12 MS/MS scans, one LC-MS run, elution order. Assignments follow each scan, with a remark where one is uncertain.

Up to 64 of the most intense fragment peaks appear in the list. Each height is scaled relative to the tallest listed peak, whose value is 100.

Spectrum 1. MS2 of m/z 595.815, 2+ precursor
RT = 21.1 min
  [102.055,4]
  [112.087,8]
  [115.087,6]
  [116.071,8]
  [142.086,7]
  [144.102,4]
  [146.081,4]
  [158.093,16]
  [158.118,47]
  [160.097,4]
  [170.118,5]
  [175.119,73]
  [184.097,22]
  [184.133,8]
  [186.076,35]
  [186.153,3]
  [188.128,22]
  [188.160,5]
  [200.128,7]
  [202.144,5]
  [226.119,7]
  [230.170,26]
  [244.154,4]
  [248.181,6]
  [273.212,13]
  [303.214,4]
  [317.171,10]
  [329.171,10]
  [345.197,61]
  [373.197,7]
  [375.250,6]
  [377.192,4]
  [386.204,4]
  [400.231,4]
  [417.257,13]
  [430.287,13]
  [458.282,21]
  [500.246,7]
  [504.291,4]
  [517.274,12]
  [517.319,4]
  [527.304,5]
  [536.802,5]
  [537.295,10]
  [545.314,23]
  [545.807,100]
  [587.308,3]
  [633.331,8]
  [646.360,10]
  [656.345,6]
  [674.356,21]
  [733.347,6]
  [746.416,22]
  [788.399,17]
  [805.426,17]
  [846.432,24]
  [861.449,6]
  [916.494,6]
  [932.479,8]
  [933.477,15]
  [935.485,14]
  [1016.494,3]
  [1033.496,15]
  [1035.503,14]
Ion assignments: 175.119 y1 +R, 517.274 y3 +NK[+100.0160], 733.347 y5 +SE, 846.432 y6 +I, 345.197 b1 +[+229.1629]-D, 458.282 b2 +I, 545.314 b3 +S, 674.356 b4 +E, 788.399 b5 +N, 158.093 y1-NH3, 386.204 y2-NH3, 500.246 y3-NH3, 527.304 b3-H2O, 656.345 b4-H2O, 430.287 a2, 517.319 a3, 646.360 a4, 102.055 imm. E, 112.087 imm. R-NH3, 230.170 intact tag
Likeliest peptide: [+229.1629]-DISENK[+100.0160]R - 90%
Mods: a TMT 6/10/11-plex tag on the N-terminus and succinylation on K6
Theoretical neutral mass: 1189.6142 Da
Intensity explained: 40%
Protein match: Heat shock cognate 71 kDa protein (Hspa8, P63017)

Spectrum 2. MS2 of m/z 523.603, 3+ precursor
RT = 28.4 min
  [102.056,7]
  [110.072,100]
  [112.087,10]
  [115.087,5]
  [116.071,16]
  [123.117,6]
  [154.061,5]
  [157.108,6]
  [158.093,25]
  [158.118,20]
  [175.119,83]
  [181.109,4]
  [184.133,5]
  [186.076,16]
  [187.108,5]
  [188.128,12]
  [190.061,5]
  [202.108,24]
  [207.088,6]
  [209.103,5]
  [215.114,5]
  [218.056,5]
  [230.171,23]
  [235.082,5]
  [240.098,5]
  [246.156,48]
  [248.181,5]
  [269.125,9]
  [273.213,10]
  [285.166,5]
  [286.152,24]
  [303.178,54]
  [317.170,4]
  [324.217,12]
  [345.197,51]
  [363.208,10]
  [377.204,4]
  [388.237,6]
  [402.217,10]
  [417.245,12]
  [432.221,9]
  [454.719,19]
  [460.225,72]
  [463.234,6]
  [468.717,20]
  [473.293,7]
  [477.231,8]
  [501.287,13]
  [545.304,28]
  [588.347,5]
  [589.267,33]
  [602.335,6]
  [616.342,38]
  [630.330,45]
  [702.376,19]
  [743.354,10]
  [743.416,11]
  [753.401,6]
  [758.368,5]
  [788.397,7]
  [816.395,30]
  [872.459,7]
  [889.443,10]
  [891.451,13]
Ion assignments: 175.119 y1 +R, 303.178 y2 +Q, 432.221 y3 +E, 545.304 y4 +I, 616.342 y5 +A, 753.401 y6 +H, 377.204 y6++, 345.197 b1 +[+229.1629]-D, 460.225 b2 +N[+0.9840], 589.267 b3 +E, 816.395 b5 +LN, 477.231 b6++ +H, 157.108 y1-H2O, 158.093 y1-NH3, 285.166 y2-H2O, 286.152 y2-NH3, 468.717 b6-NH3++, 788.397 a5, 181.109 int(HA-CO), 209.103 int(HA), 102.056 imm. E, 110.072 imm. H, 112.087 imm. R-NH3, 230.171 intact tag
Likeliest peptide: [+229.1629]-DN[+0.9840]ELNHAIEQR - 99%
Mods: a TMT 6/10/11-plex tag on the N-terminus and deamidation on N2
Theoretical neutral mass: 1567.7793 Da
Intensity explained: 59%
Protein match: Myopalladin (Mypn, Q5DTJ9)

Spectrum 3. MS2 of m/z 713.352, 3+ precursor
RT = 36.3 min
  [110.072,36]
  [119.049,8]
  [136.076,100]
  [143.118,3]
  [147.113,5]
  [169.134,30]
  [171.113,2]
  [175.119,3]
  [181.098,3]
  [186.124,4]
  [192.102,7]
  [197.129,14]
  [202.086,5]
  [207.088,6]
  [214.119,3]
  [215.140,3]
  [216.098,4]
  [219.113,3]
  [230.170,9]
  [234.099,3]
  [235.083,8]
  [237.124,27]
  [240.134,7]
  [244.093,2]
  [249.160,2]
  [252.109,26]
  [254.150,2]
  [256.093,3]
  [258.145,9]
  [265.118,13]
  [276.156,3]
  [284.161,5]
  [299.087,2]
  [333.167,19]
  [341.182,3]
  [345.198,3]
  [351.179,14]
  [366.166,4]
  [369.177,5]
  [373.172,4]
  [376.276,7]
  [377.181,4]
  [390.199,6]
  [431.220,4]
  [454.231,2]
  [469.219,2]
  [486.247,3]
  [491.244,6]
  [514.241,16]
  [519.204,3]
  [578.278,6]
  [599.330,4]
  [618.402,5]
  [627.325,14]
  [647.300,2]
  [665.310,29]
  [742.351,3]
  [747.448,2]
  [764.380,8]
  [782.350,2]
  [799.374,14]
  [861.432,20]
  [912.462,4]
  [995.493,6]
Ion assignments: 175.119 y1 +R, 237.124 y5++, 861.432 b15++, 995.493 y10-H2O, 230.170 intact tag
Likeliest peptide: [+229.1629]-SDGRTSSGFRAESPGPGSR as its M+1 isotope - 30%; [+229.1629]-AGSC[+57.0215]RTTC[+57.0215]ANRAGGAGGAGR as its M+1 isotope - 15%
Different peptides fit this precursor.

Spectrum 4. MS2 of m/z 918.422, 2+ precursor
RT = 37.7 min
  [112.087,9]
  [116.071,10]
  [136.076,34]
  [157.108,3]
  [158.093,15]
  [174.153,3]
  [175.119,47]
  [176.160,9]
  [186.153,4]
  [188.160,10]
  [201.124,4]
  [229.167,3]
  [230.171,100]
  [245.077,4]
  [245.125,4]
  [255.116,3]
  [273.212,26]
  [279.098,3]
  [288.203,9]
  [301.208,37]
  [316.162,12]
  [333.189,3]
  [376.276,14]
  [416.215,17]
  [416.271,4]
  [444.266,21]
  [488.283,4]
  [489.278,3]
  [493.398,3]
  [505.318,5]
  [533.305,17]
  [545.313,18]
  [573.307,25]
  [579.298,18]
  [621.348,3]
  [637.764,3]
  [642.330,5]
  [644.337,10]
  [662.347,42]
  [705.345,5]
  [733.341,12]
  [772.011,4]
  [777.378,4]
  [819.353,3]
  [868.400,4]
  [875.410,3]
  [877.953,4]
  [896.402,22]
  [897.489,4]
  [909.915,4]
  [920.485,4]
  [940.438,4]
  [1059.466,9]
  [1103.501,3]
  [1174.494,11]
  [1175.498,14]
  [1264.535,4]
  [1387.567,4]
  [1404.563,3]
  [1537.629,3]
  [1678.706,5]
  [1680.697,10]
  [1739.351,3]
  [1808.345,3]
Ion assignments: 175.119 y1 +R, 333.189 y3 +AS, 533.305 y5 +TV, 662.347 y6 +E, 777.378 y7 +D, 940.438 y8 +Y, 1103.501 y9 +Y, 301.208 b1 +[+229.1629]-A, 444.266 b2 +E[+14.0157], 573.307 b3 +E, 733.341 b4 +C[+57.0215], 896.402 b5 +Y, 1059.466 b6 +Y, 1174.494 b7 +D, 157.108 y1-H2O, 158.093 y1-NH3, 245.125 y2-NH3, 316.162 y3-NH3, 644.337 y6-H2O, 273.212 a1, 416.271 a2, 545.313 a3, 705.345 a4, 909.915 prec-NH3++, 201.124 int(TV), 245.077 int(DE), 279.098 int(YD), 112.087 imm. R-NH3, 136.076 imm. Y, 230.171 intact tag, 1175.498 b7 M+1
Likeliest peptide: [+229.1629]-AE[+14.0157]EC[+57.0215]YYDETVASR - 90%
Mods: a TMT 6/10/11-plex tag on the N-terminus, methylation on E2 and carbamidomethylation on C4
Theoretical neutral mass: 1834.8246 Da
Intensity explained: 74%
Protein match: Laminin subunit alpha-2 (Lama2, Q60675)

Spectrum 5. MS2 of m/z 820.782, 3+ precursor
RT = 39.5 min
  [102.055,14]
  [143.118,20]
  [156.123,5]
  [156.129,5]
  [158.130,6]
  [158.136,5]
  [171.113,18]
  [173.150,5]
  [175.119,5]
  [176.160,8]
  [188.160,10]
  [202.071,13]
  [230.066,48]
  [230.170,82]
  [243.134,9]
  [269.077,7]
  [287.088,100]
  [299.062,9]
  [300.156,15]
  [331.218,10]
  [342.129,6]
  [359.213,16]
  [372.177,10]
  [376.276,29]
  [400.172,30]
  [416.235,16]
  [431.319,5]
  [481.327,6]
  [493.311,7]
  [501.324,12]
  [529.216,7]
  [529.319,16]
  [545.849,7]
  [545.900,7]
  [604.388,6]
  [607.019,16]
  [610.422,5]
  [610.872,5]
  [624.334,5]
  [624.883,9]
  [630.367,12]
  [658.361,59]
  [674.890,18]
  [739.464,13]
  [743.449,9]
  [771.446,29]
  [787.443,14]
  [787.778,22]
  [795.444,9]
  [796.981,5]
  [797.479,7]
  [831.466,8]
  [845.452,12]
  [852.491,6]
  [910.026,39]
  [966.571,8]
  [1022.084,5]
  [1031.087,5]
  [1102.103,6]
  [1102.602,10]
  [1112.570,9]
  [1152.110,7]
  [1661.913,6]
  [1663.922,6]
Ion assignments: 376.276 y1 +K[+229.1629], 604.388 y2 +K[+100.0160], 481.327 y3++ +K[+229.1629], 545.849 y4++ +E, 674.890 y6++ +EE, 845.452 y9++ +PED, 359.213 b1 +[+229.1629]-E, 416.235 b2 +G, 529.319 b3 +L, 658.361 b4 +E, 771.446 b5 +L, 1112.570 b8 +PED, 331.218 a1, 501.324 a3, 630.367 a4, 743.449 a5, 300.156 int(GLE), 342.129 int(PED), 102.055 imm. E, 230.170 intact tag
Likeliest peptide: [+229.1629]-EGLELPEDEEEK[+229.1629]K[+100.0160]K[+229.1629] - 90%
Mods: a TMT 6/10/11-plex tag on the N-terminus, a TMT 6/10/11-plex tag on K12, succinylation on K13 and a TMT 6/10/11-plex tag on K14
Theoretical neutral mass: 2459.3252 Da
Intensity explained: 41%

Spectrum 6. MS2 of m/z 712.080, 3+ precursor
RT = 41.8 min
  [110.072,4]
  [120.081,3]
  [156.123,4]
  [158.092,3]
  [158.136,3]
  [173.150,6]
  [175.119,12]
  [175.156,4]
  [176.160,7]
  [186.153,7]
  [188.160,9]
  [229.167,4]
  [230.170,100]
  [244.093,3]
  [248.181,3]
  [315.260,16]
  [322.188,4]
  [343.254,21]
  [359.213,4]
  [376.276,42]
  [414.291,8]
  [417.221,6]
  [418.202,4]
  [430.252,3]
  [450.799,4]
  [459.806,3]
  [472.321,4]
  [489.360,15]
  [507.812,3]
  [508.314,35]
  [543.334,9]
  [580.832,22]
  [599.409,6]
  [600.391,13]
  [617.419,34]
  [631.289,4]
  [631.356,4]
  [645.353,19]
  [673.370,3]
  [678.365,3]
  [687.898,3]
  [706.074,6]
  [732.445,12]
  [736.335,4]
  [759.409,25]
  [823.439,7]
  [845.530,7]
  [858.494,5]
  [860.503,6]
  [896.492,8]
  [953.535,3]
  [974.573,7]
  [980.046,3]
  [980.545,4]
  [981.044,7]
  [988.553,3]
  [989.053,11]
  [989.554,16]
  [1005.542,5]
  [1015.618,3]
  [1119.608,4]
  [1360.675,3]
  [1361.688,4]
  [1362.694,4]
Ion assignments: 376.276 y1 +K[+229.1629], 414.291 b2 +[+229.1629]-AL, 543.334 b3 +E, 706.074 prec-H2O+++, 230.170 intact tag
Likeliest peptide: [+229.1629]-ALEVW[+3.9949]GSLEALAREK[+229.1629] - 30%

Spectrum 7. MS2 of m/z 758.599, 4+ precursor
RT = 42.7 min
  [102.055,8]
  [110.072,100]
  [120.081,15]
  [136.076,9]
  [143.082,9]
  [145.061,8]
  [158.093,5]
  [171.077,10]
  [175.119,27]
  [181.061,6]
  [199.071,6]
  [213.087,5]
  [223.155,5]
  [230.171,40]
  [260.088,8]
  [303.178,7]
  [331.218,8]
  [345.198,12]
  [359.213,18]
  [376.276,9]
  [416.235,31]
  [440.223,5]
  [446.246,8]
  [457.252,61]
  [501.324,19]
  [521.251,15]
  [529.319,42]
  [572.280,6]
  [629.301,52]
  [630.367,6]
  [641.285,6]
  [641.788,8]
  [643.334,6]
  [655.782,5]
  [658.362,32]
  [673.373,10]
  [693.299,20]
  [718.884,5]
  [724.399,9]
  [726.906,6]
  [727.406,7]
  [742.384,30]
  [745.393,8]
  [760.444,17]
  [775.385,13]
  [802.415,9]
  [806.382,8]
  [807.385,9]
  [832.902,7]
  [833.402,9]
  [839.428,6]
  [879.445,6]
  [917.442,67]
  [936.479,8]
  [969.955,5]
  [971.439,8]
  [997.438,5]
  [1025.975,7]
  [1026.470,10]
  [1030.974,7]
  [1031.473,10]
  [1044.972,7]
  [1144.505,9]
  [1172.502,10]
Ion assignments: 175.119 y1 +R, 303.178 y2 +Q, 521.251 y4 +AM[+15.9949], 693.299 y6 +GD, 806.382 y7 +L, 807.385 y13++, 359.213 b1 +[+229.1629]-E, 416.235 b2 +G, 529.319 b3 +I, 658.362 b4 +E, 745.393 b5 +S, 802.415 b6 +G, 917.442 b7 +D, 971.439 b16++, 1044.972 b17++ +F, 158.093 y1-NH3, 457.252 y4-CH4SO, 572.280 y5-CH4SO, 629.301 y6-CH4SO, 742.384 y7-CH4SO, 879.445 y8-CH4SO, 775.385 y13-CH4SO++, 331.218 a1, 501.324 a3, 630.367 a4, 143.082 int(P[+15.9949]G-CO), 145.061 int(SG), 171.077 int(P[+15.9949]G), 260.088 int(SGD), 102.055 imm. E, 110.072 imm. H, 120.081 imm. F, 136.076 imm. Y, 230.171 intact tag
Likeliest peptide: [+229.1629]-EGIESGDP[+15.9949]GTDDGRFYFHLGDAM[+15.9949]QR - 70%

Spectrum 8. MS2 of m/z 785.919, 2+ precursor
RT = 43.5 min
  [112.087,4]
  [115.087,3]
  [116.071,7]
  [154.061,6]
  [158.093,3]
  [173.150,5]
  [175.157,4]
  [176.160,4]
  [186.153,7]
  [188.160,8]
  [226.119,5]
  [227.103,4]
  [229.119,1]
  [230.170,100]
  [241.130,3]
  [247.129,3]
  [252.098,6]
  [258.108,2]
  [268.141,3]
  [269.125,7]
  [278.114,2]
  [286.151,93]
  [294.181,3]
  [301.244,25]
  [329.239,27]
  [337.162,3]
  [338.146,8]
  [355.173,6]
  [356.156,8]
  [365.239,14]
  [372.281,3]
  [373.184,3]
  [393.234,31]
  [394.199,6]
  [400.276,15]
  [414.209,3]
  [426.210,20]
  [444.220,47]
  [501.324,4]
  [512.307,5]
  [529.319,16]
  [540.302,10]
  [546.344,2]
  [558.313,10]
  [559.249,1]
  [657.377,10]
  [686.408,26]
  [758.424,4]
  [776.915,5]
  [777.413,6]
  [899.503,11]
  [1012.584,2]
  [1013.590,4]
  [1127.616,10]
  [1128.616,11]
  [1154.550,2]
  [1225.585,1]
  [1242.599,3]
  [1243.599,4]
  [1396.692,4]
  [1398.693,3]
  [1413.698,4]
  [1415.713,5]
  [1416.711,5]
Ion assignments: 286.151 y2 +E[-18.0106]R, 373.184 y3 +S, 444.220 y4 +A, 559.249 y5 +D, 1242.599 y11, 329.239 b1 +[+229.1629]-V, 400.276 b2 +A, 529.319 b3 +E, 657.377 b4 +Q, 899.503 b6 +EL, 1012.584 b7 +L, 1127.616 b8 +D, 158.093 y1-NH3, 268.141 y2-H2O, 269.125 y2-NH3, 355.173 y3-H2O, 356.156 y3-NH3, 426.210 y4-H2O, 301.244 a1, 372.281 a2, 501.324 a3, 776.915 prec-H2O++, 229.119 int(LD), 258.108 int(EQ), 112.087 imm. R-NH3, 230.170 intact tag, 777.413 prec-H2O++ M+1, 1128.616 b8 M+1, 1243.599 y11 M+1
Likeliest peptide: [+229.1629]-VAEQELLDASE[-18.0106]R - 80%; [+229.1629]-VAEQELLDAS[-18.0106]ER - 5%
These differ only in where the modification sits.
Protein match: Myosin-4 (Myh4, Q5SX39)

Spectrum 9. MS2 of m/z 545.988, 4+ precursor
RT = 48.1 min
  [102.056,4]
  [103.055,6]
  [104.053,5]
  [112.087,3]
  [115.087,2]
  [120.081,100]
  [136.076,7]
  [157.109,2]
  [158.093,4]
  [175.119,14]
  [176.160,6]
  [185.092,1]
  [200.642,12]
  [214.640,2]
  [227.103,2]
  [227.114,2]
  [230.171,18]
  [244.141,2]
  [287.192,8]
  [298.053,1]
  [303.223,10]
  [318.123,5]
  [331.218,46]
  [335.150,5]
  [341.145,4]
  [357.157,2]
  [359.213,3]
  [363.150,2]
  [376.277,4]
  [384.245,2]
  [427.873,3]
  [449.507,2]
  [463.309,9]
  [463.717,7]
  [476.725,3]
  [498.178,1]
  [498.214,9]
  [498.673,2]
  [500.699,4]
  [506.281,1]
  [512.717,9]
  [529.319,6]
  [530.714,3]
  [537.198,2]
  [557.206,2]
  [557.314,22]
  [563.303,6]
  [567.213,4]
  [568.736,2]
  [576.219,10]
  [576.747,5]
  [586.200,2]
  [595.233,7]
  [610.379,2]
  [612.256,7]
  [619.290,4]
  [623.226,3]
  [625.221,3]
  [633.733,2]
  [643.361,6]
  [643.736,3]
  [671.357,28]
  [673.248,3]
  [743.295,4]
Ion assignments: 175.119 y1 +R, 335.150 y2 +C[+57.0215], 498.214 y3 +Y, 612.256 y4 +N, 743.295 y5 +M, 576.219 y9++, 633.733 y10++ +D, 331.218 b1 +[+229.1629]-T, 557.314 b3 +PE, 671.357 b4 +N, 157.109 y1-H2O, 158.093 y1-NH3, 318.123 y2-NH3, 595.233 y4-NH3, 567.213 y9-H2O++, 625.221 y10-NH3++, 673.248 y11-H2O++, 303.223 a1, 529.319 a3, 643.361 a4, 227.103 int(PE), 341.145 int(PEN), 102.056 imm. E, 104.053 imm. M, 112.087 imm. R-NH3, 120.081 imm. F, 136.076 imm. Y, 230.171 intact tag
Likeliest peptide: [+229.1629]-TPENFPDAGLEMNYC[+57.0215]R + a calcium ion in place of two protons (+37.947 Da) (site open) - 90%
Protein match: Plasminogen (Plg, P20918)

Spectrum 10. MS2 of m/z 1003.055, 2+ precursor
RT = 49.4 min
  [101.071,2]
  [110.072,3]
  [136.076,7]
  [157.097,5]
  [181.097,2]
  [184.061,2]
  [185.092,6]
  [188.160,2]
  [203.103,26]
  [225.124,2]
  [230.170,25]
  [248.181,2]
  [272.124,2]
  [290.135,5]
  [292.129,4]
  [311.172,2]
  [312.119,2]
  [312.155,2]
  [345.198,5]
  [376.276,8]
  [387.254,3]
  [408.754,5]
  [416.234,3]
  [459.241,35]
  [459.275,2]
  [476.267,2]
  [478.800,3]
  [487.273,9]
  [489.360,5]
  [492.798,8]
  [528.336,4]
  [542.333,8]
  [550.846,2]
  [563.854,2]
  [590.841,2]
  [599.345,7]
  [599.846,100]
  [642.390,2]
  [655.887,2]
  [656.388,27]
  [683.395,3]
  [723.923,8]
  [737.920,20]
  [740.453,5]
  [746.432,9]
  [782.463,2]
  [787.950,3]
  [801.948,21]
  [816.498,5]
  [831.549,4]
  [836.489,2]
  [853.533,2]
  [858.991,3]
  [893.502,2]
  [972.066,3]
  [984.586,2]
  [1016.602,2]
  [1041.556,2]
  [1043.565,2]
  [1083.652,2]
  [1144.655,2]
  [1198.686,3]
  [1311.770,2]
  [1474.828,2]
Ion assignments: 203.103 y2 +PS, 290.135 y3 +S, 459.241 b3 +[+229.1629]-GGD, 816.498 b4 +K[+229.1629], 984.586 b6 +PA, 1083.652 b7 +V, 542.333 b7++, 1198.686 b8 +D, 599.846 b8++, 1311.770 b9 +L, 656.388 b9++, 1474.828 b10 +Y, 737.920 b10++, 801.948 b11++ +Q, 185.092 y2-H2O, 272.124 y3-H2O, 590.841 b8-H2O++, 292.129 int(YQ), 101.071 imm. Q, 136.076 imm. Y, 230.170 intact tag
Likeliest peptide: [+229.1629]-GGDK[+229.1629]PAVDLYQLSPS - 99%
Mods: a TMT 6/10/11-plex tag on the N-terminus and a TMT 6/10/11-plex tag on K4
Theoretical neutral mass: 2004.0934 Da
Intensity explained: 68%
Protein match: Phosphorylase b kinase regulatory subunit beta (Phkb, Q7TSH2)

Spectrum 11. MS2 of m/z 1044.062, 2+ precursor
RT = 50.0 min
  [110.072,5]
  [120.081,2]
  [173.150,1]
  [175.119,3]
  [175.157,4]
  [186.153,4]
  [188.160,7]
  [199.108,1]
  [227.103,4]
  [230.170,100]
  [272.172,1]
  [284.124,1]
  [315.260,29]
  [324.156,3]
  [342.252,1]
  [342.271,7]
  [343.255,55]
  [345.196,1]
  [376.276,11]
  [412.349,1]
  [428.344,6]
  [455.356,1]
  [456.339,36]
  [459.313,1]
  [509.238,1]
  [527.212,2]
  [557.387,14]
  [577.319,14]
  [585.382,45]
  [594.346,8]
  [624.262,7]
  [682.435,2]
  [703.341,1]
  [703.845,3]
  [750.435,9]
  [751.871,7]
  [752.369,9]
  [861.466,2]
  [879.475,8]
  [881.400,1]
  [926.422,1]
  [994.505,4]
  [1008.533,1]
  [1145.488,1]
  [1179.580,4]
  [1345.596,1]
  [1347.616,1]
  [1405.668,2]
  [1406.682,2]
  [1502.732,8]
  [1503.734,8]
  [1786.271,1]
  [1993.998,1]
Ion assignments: 376.276 y1 +K[+229.1629], 594.346 y2 +W[+31.9898], 750.435 y4 +GV, 879.475 y5 +E, 994.505 y6 +D, 1179.580 y8 +GQ, 1405.668 y10 +PE, 703.341 y10++, 1502.732 y11 +P, 751.871 y11++, 343.255 b1 +[+229.1629]-I, 456.339 b2 +L, 585.382 b3 +E, 682.435 b4 +P, 577.319 y2-NH3, 861.466 y5-H2O, 315.260 a1, 428.344 a2, 557.387 a3, 199.108 int(EP-CO), 227.103 int(EP), 284.124 int(PEG), 324.156 int(EPP), 509.238 int(PPEGQ), 527.212 int(PEGQD), 624.262 int(PPEGQD), 230.170 intact tag, 752.369 y11++ M+1, 1406.682 y10 M+1, 1503.734 y11 M+1
Likeliest peptide: [+229.1629]-ILEPPEGQDEGVW[+31.9898]K[+229.1629] - 90%
Mods: a TMT 6/10/11-plex tag on the N-terminus, dioxidation on W13 and a TMT 6/10/11-plex tag on K14
Theoretical neutral mass: 2086.0988 Da
Intensity explained: 89%
Protein match: MOB-like protein phocein (Mob4, Q6PEB6)

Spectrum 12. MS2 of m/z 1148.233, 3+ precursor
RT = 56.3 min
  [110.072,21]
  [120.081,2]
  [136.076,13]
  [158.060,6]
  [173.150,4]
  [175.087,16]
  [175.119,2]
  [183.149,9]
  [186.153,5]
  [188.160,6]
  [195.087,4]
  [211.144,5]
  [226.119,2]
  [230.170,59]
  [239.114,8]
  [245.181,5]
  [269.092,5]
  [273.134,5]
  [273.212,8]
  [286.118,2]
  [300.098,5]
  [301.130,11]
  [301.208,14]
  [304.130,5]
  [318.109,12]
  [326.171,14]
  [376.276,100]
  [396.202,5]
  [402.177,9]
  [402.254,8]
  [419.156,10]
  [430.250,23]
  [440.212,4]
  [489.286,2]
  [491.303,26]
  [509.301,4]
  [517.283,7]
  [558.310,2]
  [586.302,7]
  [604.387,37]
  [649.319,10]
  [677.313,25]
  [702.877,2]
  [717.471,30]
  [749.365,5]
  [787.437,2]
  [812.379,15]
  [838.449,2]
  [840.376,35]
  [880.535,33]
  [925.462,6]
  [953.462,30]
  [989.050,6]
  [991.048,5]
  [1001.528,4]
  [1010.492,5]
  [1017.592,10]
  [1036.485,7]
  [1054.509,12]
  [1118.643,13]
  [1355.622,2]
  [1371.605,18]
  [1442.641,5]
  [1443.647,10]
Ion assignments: 376.276 y1 +K[+229.1629], 491.303 y2 +D, 604.387 y3 +I, 717.471 y4 +I, 880.535 y5 +Y, 1017.592 y6 +H, 509.301 y6++, 1118.643 y7 +T, 838.449 y13++, 301.208 b1 +[+229.1629]-A, 430.250 b2 +E, 517.283 b3 +S, 677.313 b4 +C[+57.0215], 840.376 b5 +Y, 953.462 b6 +L, 1054.509 b7 +T, 1371.605 b9 +W[+15.9949]D, 1442.641 b10 +A, 273.212 a1, 402.254 a2, 489.286 a3, 649.319 a4, 812.379 a5, 925.462 a6, 183.149 int(PL-CO), 211.144 int(PL), 239.114 int(TH), 273.134 int(HY-CO), 286.118 int(TW[+15.9949]-H2O), 301.130 int(HY), 304.130 int(TW[+15.9949]), 318.109 int(W[+15.9949]D), 326.171 int(PLD), 402.177 int(THY), 419.156 int(TW[+15.9949]D), 440.212 int(PLDN), 110.072 imm. H, 136.076 imm. Y, 230.170 intact tag
Likeliest peptide: [+229.1629]-AESC[+57.0215]YLTW[+15.9949]DAPLDNGGSEITHYIIDK[+229.1629] - 70%

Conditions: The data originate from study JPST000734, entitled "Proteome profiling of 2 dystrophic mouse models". Source species: Mus musculus. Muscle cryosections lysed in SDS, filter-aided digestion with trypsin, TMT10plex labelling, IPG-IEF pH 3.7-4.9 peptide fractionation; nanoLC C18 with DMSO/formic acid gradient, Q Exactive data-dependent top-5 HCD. Recorded for this sample: strain: C57BL/6 background; material: tibialis anterior muscle; health: mixed: healthy and Duchenne muscular dystrophy models; multiplexed genotypes: wild type, mdx, mdx52 (3 mice each); fraction: IEF fraction 21. The enzyme used for digestion was trypsin. Recorded with HCD fragmentation (instrument: Q Exactive).